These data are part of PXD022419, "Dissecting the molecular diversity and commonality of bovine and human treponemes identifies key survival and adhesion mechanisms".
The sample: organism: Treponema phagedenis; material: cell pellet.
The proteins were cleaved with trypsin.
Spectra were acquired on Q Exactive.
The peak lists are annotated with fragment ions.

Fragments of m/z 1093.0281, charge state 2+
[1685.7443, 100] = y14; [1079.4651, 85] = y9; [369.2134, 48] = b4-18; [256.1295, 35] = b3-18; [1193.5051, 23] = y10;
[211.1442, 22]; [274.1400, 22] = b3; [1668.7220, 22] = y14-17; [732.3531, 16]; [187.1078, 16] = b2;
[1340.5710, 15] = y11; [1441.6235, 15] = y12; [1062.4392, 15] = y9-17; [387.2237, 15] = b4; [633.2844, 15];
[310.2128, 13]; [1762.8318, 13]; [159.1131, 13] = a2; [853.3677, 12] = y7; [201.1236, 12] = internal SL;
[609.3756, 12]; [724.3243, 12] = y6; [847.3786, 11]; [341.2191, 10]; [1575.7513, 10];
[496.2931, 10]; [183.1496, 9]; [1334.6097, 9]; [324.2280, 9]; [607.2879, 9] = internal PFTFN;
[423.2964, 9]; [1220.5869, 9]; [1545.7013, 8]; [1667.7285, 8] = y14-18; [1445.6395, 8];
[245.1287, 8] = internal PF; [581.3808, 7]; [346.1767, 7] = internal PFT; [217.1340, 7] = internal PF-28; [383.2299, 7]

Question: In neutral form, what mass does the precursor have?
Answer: Mass (neutral) 2184.042 Da, computed as (m/z − 1.00728) × 2.

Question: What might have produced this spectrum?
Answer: SVSLLPFTFNPEENNYEGK
Posterior probability: 0.99
Probably co-isolated: IPIVWLQDTTGIDVGNDAEK [z=2] - 211.1442 [b2], 324.2280 [b3], 423.2964 [b4], 609.3756 [b5], 633.2844 [y6], 732.3531 [y7], 847.3786 [y8], 1334.6097 [y13], 1575.7513 [y15]